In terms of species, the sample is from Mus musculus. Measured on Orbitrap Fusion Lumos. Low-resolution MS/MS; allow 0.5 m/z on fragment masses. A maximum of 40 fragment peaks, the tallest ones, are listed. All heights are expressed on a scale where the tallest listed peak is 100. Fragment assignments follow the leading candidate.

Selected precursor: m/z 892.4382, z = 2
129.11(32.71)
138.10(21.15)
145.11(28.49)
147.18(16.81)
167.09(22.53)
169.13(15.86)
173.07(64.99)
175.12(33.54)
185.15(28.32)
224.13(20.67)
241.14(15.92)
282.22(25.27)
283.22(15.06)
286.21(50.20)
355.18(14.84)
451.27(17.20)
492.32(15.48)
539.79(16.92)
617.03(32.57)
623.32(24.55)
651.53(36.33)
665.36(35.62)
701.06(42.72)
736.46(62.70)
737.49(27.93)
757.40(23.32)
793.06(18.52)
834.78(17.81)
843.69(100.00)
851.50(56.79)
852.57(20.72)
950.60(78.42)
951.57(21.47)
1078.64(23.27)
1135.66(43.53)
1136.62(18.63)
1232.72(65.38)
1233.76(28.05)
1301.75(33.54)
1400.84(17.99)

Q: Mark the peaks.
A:
175.12	y1
492.32	y4
623.32	y5
736.46	y6
851.50	y7
1078.64	y9
539.79	y9²⁺
1135.66	y10
1232.72	y11
617.03	y11²⁺
173.07	b2
286.21	b3
1301.75	y12-H3PO4
651.53	y12-H3PO4²⁺
1400.84	y13-H3PO4
757.40	y14-H3PO4²⁺
793.06	y15-H3PO4²⁺
145.11	a2
950.60	y8 or b10-H3PO4
843.69	precursor-H3PO4²⁺
737.49	y6+i
852.57	y7+i
1136.62	y10+i
1233.76	y11+i

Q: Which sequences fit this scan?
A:
- TALVS[Phospho]PGKVDLMTSER (0.99)

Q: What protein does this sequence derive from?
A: G protein-regulated inducer of neurite outgrowth 1 (Gprin1, Q3UNH4), residues 515 to 530.

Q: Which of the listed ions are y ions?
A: y1, y4, y5, y6, y7, y9, y10 and y11.

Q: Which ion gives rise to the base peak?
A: m/z 843.69 is labelled precursor-H3PO4²⁺, which refers to the whole peptide after loss of phosphoric acid.